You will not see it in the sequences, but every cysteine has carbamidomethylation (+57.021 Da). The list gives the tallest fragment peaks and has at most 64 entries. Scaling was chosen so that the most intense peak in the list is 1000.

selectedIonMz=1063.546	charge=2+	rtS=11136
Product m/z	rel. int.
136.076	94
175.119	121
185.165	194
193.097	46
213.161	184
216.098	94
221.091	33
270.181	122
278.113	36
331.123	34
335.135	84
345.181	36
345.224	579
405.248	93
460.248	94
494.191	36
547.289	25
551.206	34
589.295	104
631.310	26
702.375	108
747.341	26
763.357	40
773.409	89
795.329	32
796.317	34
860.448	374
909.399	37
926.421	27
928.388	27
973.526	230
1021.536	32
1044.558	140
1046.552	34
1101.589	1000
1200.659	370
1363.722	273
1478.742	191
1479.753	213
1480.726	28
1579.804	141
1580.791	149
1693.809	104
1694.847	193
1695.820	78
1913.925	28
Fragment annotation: 175.119 y1 | 345.224 y3 | 460.248 y4 | 589.295 y5 | 702.375 y6 | 773.409 y7 | 860.448 y8 | 973.526 y9 | 1044.558 y10 | 1101.589 y11 | 1200.659 y12 | 1363.722 y13 | 1478.742 y14 | 1579.804 y15 | 1693.809 y16 | 1913.925 y18 | 213.161 b2 | 270.181 b3 | 547.289 b5 | 763.357 b7 | 926.421 b8 | 631.310 b6-NH3 | 909.399 b8-NH3 | 185.165 a2 | 193.097 GY-CO internal | 216.098 NT internal | 221.091 GY internal | 278.113 YN internal | 331.123 NTD internal | 335.135 GYN internal | 494.191 YNTD internal | 136.076 immonium Y | 1479.753 y14 isotope
Peptide: LVGYNTDYVGAISAIEDGIR
ID confidence: secure
Other contenders: none close
Calculated mass: 2125.0691 Da
Cleavages seen: 17 of 19
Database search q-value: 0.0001

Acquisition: enzyme=trypsin. Instrument of acquisition: Q Exactive.